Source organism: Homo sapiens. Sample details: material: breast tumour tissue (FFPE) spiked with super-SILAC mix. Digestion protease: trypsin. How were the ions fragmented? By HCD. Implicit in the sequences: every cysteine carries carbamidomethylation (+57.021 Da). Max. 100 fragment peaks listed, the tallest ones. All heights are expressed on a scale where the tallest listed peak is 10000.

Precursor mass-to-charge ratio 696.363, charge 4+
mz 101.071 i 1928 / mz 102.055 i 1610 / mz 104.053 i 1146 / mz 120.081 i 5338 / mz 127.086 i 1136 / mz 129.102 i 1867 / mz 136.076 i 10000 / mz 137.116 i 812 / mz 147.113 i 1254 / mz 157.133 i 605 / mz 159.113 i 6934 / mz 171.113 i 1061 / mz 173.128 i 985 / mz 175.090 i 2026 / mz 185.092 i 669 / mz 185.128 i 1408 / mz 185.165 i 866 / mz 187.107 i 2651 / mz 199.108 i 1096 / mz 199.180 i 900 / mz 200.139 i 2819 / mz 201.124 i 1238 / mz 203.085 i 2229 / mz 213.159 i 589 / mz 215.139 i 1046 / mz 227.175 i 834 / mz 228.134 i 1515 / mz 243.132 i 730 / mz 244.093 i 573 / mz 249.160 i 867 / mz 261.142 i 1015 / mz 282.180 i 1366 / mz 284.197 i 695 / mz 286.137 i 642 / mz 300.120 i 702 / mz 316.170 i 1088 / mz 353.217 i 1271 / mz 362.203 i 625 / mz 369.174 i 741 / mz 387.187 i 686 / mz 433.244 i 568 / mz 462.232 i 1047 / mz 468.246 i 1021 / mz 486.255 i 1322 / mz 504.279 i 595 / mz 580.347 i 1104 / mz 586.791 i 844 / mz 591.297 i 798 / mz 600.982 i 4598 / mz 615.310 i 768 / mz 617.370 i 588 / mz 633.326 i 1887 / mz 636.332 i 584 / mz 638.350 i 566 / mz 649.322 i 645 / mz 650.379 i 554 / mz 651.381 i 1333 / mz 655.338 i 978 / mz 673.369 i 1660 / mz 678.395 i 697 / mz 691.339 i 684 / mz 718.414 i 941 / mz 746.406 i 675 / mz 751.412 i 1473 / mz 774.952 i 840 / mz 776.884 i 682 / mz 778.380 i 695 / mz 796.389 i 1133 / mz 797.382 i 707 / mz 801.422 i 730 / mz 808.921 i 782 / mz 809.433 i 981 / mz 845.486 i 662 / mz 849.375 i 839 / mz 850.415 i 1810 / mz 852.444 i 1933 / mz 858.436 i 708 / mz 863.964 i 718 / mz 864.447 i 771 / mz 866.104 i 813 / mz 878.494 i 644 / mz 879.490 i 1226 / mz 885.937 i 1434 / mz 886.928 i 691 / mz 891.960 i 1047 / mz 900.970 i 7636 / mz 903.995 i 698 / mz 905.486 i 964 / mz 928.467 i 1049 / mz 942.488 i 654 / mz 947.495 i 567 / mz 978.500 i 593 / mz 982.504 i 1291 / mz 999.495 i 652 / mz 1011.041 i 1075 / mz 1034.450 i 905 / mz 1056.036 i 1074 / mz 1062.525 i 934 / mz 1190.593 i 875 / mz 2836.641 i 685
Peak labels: 147.113 -> y1 +K, 362.203 -> y3 +NT, 433.244 -> y4 +A, 504.279 -> y5 +A, 617.370 -> y6 +L, 746.406 -> y7 +E, 673.369 -> y13(2+), 751.412 -> y15(2+) +GV, 808.921 -> y16(2+) +D, 852.444 -> y17(2+) +S, 900.970 -> y18(2+) +P, 600.982 -> y18(3+), 655.338 -> y19(3+) +Y, 1056.036 -> y20(2+) +F, 866.104 -> y25(3+), 187.107 -> b2 +SV, 129.102 -> y1-18, 891.960 -> y18-18(2+), 1190.593 -> y23-18(2+), 801.422 -> b8-18, 159.113 -> a2, 157.133 -> LA-28 internal, 171.113 -> VA internal, 173.128 -> TV-28 internal, 185.092 -> PS internal, 185.128 -> LA internal, 199.108 -> PT internal, 200.139 -> KA internal, 201.124 -> TV internal, 215.139 -> EL-28 internal, 228.134 -> GVA internal, 243.132 -> EL internal, 286.137 -> PTS internal, 300.120 -> PSD internal, 387.187 -> PTST internal, 486.255 -> PTSTV internal, 633.326 -> PTSTVF internal, 102.055 -> immonium E, 120.081 -> immonium F, 136.076 -> immonium Y
Call: SVPTSTVFYPSDGVATEKAVELAANTK - 95%
Molecular formula: C123H196N30O43
Calculated monoisotopic mass: 2781.4073 Da
Cleavages seen: 14 of 26
Species: Homo sapiens